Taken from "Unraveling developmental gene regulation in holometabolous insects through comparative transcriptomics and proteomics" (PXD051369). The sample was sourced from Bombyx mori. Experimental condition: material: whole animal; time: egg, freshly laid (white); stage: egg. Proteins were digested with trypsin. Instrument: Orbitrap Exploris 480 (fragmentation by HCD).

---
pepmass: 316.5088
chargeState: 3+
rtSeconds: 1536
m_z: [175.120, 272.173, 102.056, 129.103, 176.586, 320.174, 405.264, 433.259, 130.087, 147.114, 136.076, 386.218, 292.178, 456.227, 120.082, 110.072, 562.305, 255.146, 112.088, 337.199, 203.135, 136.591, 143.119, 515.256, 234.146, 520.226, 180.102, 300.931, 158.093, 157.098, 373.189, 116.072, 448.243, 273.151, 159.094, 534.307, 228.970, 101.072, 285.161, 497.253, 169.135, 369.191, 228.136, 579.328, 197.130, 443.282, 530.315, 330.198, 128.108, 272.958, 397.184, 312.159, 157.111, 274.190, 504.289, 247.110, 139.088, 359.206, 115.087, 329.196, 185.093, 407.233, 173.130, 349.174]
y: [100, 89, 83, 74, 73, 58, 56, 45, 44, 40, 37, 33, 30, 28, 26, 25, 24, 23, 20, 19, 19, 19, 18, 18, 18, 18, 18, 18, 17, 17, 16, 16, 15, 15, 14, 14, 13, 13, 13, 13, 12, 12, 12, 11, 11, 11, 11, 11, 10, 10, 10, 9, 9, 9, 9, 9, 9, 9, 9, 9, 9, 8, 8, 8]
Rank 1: RYIENPR
Probability correct: 95%
Modifications: none; Chemical formula: C41H66N14O12; Mass error: +6.4 ppm; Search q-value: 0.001; Source protein: T-complex protein 1 subunit gamma (101744569, A0A8R1WM51); Precursor neutral mass: 946.505 Da
Assigned peaks: 102.056 immonium E, 112.088 immonium R-NH3, 136.076 immonium Y, 136.591 y2++, 157.111 y1-H2O, 158.093 y1-NH3, 175.120 y1, 255.146 y2-NH3, 272.173 y2, 292.178 a2, 320.174 b2, 369.191 y3-NH3, 386.218 y3, 405.264 a3, 433.259 b3, 497.253 y4-H2O, 515.256 y4, 534.307 a4, 562.305 b4